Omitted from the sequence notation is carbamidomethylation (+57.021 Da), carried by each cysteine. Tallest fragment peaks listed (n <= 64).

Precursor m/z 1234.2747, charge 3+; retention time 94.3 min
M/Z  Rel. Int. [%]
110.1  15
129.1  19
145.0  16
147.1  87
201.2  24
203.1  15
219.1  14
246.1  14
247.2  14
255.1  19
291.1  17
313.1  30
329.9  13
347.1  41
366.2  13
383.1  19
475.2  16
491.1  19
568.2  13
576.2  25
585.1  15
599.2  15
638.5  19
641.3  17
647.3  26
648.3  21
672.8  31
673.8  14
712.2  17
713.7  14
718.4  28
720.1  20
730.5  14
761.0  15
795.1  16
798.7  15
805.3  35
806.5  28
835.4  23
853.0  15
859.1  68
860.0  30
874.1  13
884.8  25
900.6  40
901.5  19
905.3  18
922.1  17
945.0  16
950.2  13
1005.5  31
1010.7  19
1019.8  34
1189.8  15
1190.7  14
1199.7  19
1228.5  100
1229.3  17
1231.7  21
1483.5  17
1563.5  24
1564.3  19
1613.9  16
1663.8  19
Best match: MLMDRPTQSNIGIQTVDHSLCAPETVSAATQTVK with an M+1 precursor
Assignment confidence: very likely
Mods: only the fixed ones; Elemental formula: C154H259N45O54S3; Monoisotopic mass: 3698.8066 Da; Share of listed intensity explained: 34%; Precursor neutral mass: 3699.802 Da (M+1 peak); Order taken from the database: M1-D4, R5-G12, I13-D17, S19-C21, P23-E24, T25-V26
Ions assigned: 110.1 [immonium H]; 129.1 [y1-H2O]; 147.1 [y1]; 246.1 [y2]; 347.1 [y3]; 475.2 [y4]; 491.1 [b4]; 576.2 [y5]; 647.3 [y6 or b5]; 672.8 [b12^2]; 718.4 [y7]; 805.3 [y8]; 900.6 [y17^2]; 1005.5 [y10]; 1019.8 [b18^2]; 1199.7 [b21^2]; 1231.7 [y12]

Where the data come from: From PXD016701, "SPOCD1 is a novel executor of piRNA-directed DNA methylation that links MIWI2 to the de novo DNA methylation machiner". The sample comes from Mus musculus. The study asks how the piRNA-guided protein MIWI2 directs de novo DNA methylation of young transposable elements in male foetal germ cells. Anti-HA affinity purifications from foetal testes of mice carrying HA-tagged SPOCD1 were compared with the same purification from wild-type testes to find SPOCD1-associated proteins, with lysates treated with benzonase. The sample: material: foetal testis; time: embryonic day 16.5; genotype: Spocd1 HA-tagged (Spocd1HA/+); treatment: benzonase; extract: anti-HA immunoprecipitation. Enzyme: trypsin. Mass spectrometer Orbitrap Fusion Lumos, fragmentation HCD. Fragment m/z values are accurate only to about 0.5.